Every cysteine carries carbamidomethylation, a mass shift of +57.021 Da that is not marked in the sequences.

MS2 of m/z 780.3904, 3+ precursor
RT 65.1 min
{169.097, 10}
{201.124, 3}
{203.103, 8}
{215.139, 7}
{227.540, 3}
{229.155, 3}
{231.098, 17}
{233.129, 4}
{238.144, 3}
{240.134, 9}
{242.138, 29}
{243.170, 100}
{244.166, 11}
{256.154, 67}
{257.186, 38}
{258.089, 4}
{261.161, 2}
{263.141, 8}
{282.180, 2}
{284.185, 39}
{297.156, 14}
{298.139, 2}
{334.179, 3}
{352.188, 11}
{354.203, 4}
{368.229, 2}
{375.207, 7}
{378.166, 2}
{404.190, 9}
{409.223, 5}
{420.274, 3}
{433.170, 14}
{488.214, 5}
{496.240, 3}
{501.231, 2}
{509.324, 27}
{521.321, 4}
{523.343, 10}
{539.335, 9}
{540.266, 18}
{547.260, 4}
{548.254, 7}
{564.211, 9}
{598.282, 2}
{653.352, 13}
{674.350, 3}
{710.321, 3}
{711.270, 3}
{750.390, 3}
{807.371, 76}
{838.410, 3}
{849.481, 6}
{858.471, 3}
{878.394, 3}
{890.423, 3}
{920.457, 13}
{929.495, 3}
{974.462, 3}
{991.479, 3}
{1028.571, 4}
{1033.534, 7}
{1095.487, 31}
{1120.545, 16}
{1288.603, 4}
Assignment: TEFTLDNGLEVSLLPYGDMPK (confident)
Molecular formula: C105H163N23O35S | Calculated mass: 2338.1403 Da | Mass error: +3.9 ppm | Intensity explained: 26% | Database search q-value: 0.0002 | Protein match: Peptidase, M16 (Pitrilysin) family (MXAN_1624, Q1DBU7) | Location: 54-74 | Species: Myxococcus xanthus | Precursor neutral mass: 2338.149 Da | Residues the ladder does not order: T1-E2, T4-G8, E10-S12, G17-D18, P20-K21
Fragment ions: 807.371: y7+, 231.098: b2+, 433.170: int(PYGD), 920.457: y8+, 244.166: y2+, 564.211: int(PYGDM), 404.190: y7++, 203.103: a2+, 1033.534: y9+, 375.207: y3+, 1288.603: b12-H2O+, 547.260: y5+, 991.479: b9+, 710.321: y6+, 878.394: b8+, 378.166: b3+

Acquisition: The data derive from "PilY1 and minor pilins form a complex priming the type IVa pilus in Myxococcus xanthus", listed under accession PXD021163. Sample source (organism): Myxococcus xanthus DK 1622. Sample details: strain: DK1622 derivative. Cleaved with trypsin. Data acquired on Q Exactive.